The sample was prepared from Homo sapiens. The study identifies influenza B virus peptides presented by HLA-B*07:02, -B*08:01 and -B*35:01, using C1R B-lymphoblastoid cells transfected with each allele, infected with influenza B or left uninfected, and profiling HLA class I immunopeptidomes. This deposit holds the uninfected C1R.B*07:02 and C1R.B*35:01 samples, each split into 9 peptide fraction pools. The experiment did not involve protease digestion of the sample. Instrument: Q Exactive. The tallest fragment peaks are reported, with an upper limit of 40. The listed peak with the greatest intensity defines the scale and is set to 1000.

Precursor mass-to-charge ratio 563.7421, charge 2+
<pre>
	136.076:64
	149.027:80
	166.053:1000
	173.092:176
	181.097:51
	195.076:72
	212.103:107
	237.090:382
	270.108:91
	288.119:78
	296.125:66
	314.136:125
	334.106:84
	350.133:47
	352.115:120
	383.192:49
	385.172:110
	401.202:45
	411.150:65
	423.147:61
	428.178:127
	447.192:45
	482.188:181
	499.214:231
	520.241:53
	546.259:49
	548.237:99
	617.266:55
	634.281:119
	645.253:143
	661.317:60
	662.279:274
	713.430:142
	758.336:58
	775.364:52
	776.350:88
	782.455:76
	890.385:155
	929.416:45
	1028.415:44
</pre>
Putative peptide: NPTDAYLDAM(ox)
P(correct): 0.99
Chemical formula: C47H71N11O19S | Monoisotopic mass: 1125.4648 Da | Precursor error: +4.3 ppm | Share of listed intensity explained: 82% | Bond coverage: 7 of 9 | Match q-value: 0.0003 | Protein match: Myosin regulatory light chain 12B (MYL12B, O14950) | Protein's organism: Homo sapiens
Peak labels: {"136.076": "imm. Y", "166.053": "y1", "173.092": "y2-CH4SO", "195.076": "b2-NH3", "212.103": "b2", "237.090": "y2", "288.119": "y3-CH4SO", "296.125": "b3-NH3", "314.136": "internal PTD", "334.106": "y3-H2O", "350.133": "internal DAY", "352.115": "y3", "385.172": "internal PTDA", "401.202": "y4-CH4SO", "411.150": "b4-NH3", "428.178": "b4", "447.192": "y4-H2O", "482.188": "b5-NH3", "499.214": "b5", "548.237": "internal PTDAY", "634.281": "a6", "645.253": "b6-NH3", "661.317": "internal PTDAYL", "662.279": "b6", "758.336": "b7-NH3", "775.364": "b7", "890.385": "b8"}